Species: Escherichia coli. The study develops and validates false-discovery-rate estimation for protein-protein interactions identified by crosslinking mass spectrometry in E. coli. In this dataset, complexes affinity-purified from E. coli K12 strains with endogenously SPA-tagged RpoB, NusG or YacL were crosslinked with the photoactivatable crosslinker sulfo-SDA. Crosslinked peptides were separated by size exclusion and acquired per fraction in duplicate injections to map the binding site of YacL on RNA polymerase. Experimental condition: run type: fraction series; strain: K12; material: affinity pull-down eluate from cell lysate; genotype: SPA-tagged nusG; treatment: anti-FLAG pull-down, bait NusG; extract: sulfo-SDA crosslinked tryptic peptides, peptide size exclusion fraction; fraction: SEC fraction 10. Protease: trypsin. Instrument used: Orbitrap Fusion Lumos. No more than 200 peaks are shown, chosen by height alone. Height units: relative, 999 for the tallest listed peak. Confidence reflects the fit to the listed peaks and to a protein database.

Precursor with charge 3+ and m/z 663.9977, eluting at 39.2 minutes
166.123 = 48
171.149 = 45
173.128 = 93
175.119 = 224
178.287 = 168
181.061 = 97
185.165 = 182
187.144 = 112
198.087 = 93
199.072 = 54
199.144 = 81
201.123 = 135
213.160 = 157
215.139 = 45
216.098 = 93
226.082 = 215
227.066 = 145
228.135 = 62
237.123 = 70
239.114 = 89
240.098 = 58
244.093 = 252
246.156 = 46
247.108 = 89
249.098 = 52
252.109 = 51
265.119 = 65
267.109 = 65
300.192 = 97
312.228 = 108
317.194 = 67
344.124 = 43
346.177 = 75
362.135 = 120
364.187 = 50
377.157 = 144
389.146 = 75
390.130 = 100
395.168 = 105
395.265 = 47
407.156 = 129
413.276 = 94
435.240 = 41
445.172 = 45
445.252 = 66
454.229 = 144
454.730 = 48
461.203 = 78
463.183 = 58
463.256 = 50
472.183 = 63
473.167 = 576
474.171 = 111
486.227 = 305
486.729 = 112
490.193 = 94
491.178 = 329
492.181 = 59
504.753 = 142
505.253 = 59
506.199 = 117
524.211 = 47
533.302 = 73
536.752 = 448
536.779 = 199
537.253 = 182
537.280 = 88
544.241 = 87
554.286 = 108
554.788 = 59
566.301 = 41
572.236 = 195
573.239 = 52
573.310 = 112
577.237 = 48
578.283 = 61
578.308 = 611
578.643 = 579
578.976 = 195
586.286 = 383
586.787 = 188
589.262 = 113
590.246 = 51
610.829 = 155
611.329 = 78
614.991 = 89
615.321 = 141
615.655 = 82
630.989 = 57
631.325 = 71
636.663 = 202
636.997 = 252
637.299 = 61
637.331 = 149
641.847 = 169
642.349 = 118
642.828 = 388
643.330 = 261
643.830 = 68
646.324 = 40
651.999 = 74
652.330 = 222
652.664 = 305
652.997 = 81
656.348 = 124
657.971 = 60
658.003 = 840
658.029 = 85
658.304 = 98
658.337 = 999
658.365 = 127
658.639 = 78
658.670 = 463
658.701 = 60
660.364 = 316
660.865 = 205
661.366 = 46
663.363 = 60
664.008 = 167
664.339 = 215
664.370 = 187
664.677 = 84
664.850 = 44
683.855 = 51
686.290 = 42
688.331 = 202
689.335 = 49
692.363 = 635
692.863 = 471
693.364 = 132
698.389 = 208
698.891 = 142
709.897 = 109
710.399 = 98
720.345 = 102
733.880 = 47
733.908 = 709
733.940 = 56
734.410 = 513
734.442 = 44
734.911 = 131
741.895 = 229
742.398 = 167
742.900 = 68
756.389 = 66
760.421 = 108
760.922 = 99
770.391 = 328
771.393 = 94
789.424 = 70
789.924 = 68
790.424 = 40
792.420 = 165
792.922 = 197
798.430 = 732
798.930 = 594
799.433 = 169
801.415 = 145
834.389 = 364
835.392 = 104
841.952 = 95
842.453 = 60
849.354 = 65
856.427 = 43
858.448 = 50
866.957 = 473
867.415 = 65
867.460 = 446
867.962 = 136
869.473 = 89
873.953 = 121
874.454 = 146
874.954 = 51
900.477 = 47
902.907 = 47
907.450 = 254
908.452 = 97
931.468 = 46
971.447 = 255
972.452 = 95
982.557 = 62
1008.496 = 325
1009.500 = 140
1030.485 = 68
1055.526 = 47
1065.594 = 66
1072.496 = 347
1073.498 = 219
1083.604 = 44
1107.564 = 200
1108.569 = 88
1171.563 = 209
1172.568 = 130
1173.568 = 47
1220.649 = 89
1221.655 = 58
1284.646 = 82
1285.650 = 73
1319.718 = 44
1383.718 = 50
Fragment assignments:
mz,ion
175.119,y1
246.156,y2
317.194,y3
445.252,y4
573.310,y5
720.345,y6
834.389,y7
971.447,y8
486.227,y8²⁺
1072.496,y9
536.752,y9²⁺
1171.563,y10
586.286,y10²⁺
1284.646,y11
642.828,y11²⁺
1383.718,y12
692.363,y12²⁺
741.895,y13²⁺
792.420,y14²⁺
873.953,y15²⁺
931.468,y16²⁺
244.093,b2
407.156,b3
656.348,y6-CH4SO
770.391,y7-CH4SO
907.450,y8-CH4SO
454.229,y8-CH4SO²⁺
1008.496,y9-CH4SO
504.753,y9-CH4SO²⁺
1107.564,y10-CH4SO
554.286,y10-CH4SO²⁺
1220.649,y11-CH4SO
610.829,y11-CH4SO²⁺
1319.718,y12-CH4SO
660.364,y12-CH4SO²⁺
683.855,y12-NH3²⁺
709.897,y13-CH4SO²⁺
760.421,y14-CH4SO²⁺
841.952,y15-CH4SO²⁺
226.082,b2-H2O
227.066,b2-NH3
389.146,b3-H2O
390.130,b3-NH3
490.193,b4-H2O
491.178,b4-NH3
589.262,b5-H2O
590.246,b5-NH3
688.331,b6-H2O
801.415,b7-H2O
900.477,b8-H2O
216.098,a2
300.192,internal TVV
312.228,internal VVI
346.177,internal YTV-H2O
364.187,internal YTV
413.276,internal TVVI
463.256,internal YTVV
454.730,y8-CH4SO²⁺ iso1
486.729,y8²⁺ iso1
492.181,b4-NH3 iso1
505.253,y9-CH4SO²⁺ iso1
537.253,y9²⁺ iso1
554.788,y10-CH4SO²⁺ iso1
586.787,y10²⁺ iso1
611.329,y11-CH4SO²⁺ iso1
643.330,y11²⁺ iso1
643.830,y11²⁺ iso2
660.865,y12-CH4SO²⁺ iso1
661.366,y12-CH4SO²⁺ iso2
689.335,b6-H2O iso1
692.863,y12²⁺ iso1
693.364,y12²⁺ iso2
710.399,y13-CH4SO²⁺ iso1
742.398,y13²⁺ iso1
742.900,y13²⁺ iso2
760.922,y14-CH4SO²⁺ iso1
771.393,y7-CH4SO iso1
792.922,y14²⁺ iso1
835.392,y7 iso1
842.453,y15-CH4SO²⁺ iso1
874.454,y15²⁺ iso1
874.954,y15²⁺ iso2
908.452,y8-CH4SO iso1
972.452,y8 iso1
1009.500,y9-CH4SO iso1
1073.498,y9 iso1
1108.569,y10-CH4SO iso1
1172.568,y10 iso1
1173.568,y10 iso2
1221.655,y11-CH4SO iso1
1285.650,y11 iso1
ID: QDYTVVIVTHNM[Oxidation]QQAAR
Match confidence: 99%
Chemical formula: C84H136N26O28S
Calculated mass: 1988.9738 Da
Bonds covered: 16 of 16
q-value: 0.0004
From protein: Phosphate import ATP-binding protein PstB (pstB, P0AAH2)
Location: 201-217
Protein's organism: Escherichia coli
Observed mass: 1988.971 Da